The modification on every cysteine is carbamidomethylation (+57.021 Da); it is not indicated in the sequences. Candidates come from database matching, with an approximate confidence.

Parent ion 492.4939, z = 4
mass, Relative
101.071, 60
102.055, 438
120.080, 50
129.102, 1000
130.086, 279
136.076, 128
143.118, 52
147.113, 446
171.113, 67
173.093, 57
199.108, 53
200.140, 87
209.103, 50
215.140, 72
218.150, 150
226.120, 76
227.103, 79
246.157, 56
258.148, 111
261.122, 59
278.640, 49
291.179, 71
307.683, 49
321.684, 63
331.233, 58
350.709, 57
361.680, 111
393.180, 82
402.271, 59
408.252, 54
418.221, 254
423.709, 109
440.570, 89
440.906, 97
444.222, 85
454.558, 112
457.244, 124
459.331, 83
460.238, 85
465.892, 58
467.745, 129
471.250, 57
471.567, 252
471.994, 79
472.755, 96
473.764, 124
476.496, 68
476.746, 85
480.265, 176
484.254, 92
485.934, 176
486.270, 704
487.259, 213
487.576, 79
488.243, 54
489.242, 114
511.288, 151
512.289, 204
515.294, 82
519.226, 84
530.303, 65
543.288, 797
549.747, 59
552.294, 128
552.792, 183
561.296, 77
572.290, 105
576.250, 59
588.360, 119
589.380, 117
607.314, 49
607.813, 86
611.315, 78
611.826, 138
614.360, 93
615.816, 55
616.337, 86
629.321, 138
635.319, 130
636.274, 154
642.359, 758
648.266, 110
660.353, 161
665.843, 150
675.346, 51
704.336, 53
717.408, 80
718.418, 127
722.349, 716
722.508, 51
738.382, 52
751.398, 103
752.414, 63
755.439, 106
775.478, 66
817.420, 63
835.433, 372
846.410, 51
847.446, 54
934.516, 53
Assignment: M[Oxidation]EKNEPTQNKYDAALAK
Posterior probability: 99%
Mods: oxidation on M1
Error: -0.0 ppm
Bond coverage: 10 of 16
Protein match: Deoxyribose-phosphate aldolase (deoC, A0A6N2WX37)
Residues the ladder does not order: E2-N4, Q8-K10, Y11-A13
Peak assignments:
129.102	y1-18
147.113	y1
102.055	immonium E
130.086	y1-17
552.792	y10-17(2+)
660.353	y12(2+)
218.150	y2
611.826	y11(2+)
552.294	y10-18(2+)
136.076	immonium Y
648.266	b5
751.398	y7
440.906	y12(3+) M+1
440.570	y12(3+)
200.140	y2-18
476.746	precursor-64(4+) M+1
519.226	b4
561.296	y10(2+)
476.496	precursor-64(4+)
101.071	immonium Q
402.271	y4
331.233	y3
488.243	precursor-17(4+)
607.314	y16(3+)
Likely also present: ERTGVVLSNKMDK, charge 3, m/z 492.93; its peaks: y3 393.180, b4 444.222, b5 543.288, y5 635.319, b6 642.359, y6 722.349, b7 755.439, y7 835.433

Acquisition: The enzyme used for digestion was trypsin. Setup: Orbitrap Exploris 480, HCD.